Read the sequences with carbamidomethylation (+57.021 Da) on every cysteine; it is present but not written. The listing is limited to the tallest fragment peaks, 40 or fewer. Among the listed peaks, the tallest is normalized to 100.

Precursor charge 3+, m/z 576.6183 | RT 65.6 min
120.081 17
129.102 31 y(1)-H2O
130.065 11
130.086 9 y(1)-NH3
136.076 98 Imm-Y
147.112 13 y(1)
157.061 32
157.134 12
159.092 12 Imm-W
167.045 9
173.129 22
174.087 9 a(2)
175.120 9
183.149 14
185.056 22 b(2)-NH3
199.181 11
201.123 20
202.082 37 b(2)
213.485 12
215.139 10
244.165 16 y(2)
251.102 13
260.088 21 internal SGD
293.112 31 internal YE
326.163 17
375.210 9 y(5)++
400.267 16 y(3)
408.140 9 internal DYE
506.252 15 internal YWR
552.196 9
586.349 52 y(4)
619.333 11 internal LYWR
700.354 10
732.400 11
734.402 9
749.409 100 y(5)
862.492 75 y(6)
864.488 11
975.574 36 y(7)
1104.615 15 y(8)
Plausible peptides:
1. SNSGDYEILYWRPK (prob. 0.99)
Molecular formula: C79H114N20O24; Calculated monoisotopic mass: 1726.8315 Da; Precursor mass error: +0.9 ppm; Share of listed intensity explained: 71%; Bond coverage: 9 of 13; Organism: Dreissena polymorpha; Neutral mass: 1726.833 Da

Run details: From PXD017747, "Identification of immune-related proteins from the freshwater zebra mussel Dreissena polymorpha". Source species: Dreissena polymorpha. Peptides were produced with trypsin as the protease. MS/MS acquired on Q Exactive HF.